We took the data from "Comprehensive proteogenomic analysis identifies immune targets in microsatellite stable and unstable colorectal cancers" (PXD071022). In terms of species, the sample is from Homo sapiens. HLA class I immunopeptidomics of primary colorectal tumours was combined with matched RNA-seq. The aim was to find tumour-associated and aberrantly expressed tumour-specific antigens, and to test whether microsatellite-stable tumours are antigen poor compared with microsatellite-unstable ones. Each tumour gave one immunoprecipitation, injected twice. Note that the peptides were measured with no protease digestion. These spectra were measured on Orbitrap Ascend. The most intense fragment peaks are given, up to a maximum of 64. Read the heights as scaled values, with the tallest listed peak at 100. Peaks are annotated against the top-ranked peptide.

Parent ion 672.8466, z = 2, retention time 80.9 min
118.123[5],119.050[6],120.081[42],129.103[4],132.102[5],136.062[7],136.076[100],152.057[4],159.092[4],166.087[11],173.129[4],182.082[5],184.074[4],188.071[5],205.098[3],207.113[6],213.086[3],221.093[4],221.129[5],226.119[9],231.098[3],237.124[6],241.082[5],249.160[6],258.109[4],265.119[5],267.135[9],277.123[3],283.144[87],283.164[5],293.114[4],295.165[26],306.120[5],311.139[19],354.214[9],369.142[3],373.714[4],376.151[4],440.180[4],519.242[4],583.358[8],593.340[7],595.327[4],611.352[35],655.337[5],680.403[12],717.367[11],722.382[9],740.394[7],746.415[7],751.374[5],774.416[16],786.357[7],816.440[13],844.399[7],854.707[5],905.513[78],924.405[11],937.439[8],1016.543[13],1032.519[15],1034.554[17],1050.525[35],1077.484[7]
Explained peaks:
132.102  y1 +L
295.165  y2 +Y
680.403  y6
905.513  y8 +PQ
1034.554  y9 +E
311.139  b2 +FY
440.180  b3 +E
937.439  b8
1050.525  b9 +I
1016.543  y9-H2O
1032.519  b9-H2O
283.144  a2
226.119  int(PQ)
265.119  int(YE-CO)
293.114  int(YE)
354.214  int(PQK)
611.352  int(PQKGSI)
120.081  immonium F
136.076  immonium Y
Possible identities:
1) FYEPQKGSIYL [very strong]
Modifications: none
Intensity explained: 66%
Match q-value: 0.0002
Protein: Iron-sulfur clusters transporter ABCB7, mitochondrial (ABCB7, O75027)
Measured neutral mass: 1343.679 Da
Residues whose order the peaks leave open: F1-Y2, P4-Q5, K6-S8